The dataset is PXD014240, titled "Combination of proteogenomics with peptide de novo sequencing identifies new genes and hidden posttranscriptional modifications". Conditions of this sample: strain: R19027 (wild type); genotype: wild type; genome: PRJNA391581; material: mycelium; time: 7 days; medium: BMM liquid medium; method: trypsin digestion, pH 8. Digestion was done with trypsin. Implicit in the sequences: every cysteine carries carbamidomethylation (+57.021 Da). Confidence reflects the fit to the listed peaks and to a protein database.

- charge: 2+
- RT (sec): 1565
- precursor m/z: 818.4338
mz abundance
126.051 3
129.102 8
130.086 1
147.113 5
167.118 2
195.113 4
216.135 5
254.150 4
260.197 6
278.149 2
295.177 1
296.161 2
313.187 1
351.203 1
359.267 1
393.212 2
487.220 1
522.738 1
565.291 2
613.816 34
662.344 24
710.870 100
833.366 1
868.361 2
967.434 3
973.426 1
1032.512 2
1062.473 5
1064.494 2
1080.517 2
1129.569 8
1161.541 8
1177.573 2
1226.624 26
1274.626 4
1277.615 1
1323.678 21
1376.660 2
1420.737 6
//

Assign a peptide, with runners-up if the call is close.
SKPPPPGEEEASAVLK
Conf.: secure

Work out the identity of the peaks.
129.102 = y1-H2O; 130.086 = y1-NH3; 147.113 = y1; 167.118 = PP-CO internal; 195.113 = PP internal; 216.135 = b2; 260.197 = y2; 295.177 = b3-H2O; 296.161 = b3-NH3; 313.187 = b3; 359.267 = y3; 393.212 = b4-NH3; 565.291 = y11^2+; 613.816 = y12^2+; 662.344 = y13^2+; 710.870 = y14^2+; 1032.512 = y10; 1129.569 = y11; 1226.624 = y12; 1323.678 = y13; 1376.660 = b14; 1420.737 = y14

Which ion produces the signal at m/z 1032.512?
The peak at m/z 1032.512 is y10: the last 10 residues (GEEEASAVLK), charge 1+.